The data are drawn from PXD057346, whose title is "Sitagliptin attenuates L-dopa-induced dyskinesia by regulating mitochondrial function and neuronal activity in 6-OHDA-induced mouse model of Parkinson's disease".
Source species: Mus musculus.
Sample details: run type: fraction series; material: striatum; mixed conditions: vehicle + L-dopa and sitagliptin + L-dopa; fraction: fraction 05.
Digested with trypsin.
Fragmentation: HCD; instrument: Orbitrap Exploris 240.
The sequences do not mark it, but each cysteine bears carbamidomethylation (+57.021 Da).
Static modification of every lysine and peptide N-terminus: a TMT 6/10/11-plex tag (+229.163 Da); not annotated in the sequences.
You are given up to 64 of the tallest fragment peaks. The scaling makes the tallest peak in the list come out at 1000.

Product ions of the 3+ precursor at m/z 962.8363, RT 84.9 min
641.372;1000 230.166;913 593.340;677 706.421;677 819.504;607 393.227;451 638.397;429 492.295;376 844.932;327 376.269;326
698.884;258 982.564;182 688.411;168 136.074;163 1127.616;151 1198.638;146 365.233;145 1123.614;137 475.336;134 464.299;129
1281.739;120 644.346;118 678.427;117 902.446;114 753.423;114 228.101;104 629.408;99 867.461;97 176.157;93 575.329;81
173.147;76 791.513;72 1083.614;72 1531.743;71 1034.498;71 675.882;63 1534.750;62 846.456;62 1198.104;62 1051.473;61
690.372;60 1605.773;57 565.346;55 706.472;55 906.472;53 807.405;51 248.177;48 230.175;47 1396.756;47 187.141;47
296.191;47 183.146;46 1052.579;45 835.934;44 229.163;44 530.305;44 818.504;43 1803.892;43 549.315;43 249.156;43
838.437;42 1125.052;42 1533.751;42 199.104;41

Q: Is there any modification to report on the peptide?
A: Yes, the peptide carries deamidation on N8 and deamidation on N11.

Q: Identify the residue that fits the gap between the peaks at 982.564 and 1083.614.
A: A gap of 101.050 fits threonine (T), residue mass 101.048.

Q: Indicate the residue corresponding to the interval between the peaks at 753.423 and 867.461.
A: They sit 114.038 apart, and that matches asparagine (N) (residue mass 114.043).

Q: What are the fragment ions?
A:
m/z 376.269: y1
m/z 475.336: y2
m/z 638.397: y3
m/z 753.423: y4
m/z 867.461: y5
m/z 1281.739: y7
m/z 641.372: y7²⁺
m/z 1396.756: y8
m/z 698.884: y8²⁺
m/z 844.932: y10²⁺
m/z 1803.892: y11
m/z 902.446: y11²⁺
m/z 1034.498: y13²⁺
m/z 1198.104: y16²⁺
m/z 393.227: b1
m/z 492.295: b2
m/z 593.340: b3
m/z 706.421: b4
m/z 819.504: b5
m/z 982.564: b6
m/z 1083.614: b7
m/z 1198.638: b8
m/z 1605.773: b11
m/z 1125.052: b15²⁺
m/z 690.372: y8-NH3²⁺
m/z 835.934: y10-H2O²⁺
m/z 575.329: b3-H2O
m/z 688.411: b4-H2O
m/z 365.233: a1
m/z 464.299: a2
m/z 565.346: a3
m/z 678.427: a4
m/z 791.513: a5
m/z 530.305: internal N[Deamidated]GK
m/z 644.346: internal N[Deamidated]GKN
m/z 136.074: immonium Y
m/z 230.166: whole tag

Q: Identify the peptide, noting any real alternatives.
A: YVTLIYTN[Deamidated]YEN[Deamidated]GKNDYVK
Estimated probability: 99%
Could also be: none in contention